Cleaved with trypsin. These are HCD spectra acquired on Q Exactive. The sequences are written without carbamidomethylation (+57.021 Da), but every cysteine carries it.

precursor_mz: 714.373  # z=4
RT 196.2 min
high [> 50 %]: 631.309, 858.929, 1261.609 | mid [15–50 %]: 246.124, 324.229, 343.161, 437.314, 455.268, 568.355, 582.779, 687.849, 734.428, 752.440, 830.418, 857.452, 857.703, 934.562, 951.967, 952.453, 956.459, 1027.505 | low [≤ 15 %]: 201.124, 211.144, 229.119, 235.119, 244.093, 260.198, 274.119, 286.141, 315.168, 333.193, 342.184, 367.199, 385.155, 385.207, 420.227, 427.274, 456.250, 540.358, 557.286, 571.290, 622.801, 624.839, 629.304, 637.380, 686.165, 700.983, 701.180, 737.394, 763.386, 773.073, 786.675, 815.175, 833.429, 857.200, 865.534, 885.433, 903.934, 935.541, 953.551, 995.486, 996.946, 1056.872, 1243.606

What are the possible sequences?
MPILIPSLSWGGEVIPHAAAQEHSWK
Probability: 98%
Competing matches: none close

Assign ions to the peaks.
858.929  y16++
631.309  y11++
1261.609  y11
568.355  b5
830.418  y15++
455.268  b4
437.314  internal PILI
324.229  internal PIL
343.161  internal GGEV
752.440  b7
956.459  y8
1027.505  y9
951.967  y17++
246.124  internal SW-CO
734.428  b7-H2O
687.849  y12++
582.779  y10++
865.534  b8
342.184  b3
995.486  y18++
211.144  internal PI
286.141  internal GEV
235.119  internal PH
885.433  y7
540.358  a5
274.119  internal SW
244.093  internal GGE
385.207  internal PSLS
201.124  internal SL
557.286  y4
737.394  y13++
420.227  y3
229.119  internal EV
1243.606  y11-H2O
333.193  y2
427.274  a4
622.801  y11-NH3++
571.290  internal PSLSW

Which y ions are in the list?
y2, y3, y4, y7, y8, y9, y10, y11, y12, y13, y15, y16, y17 and y18.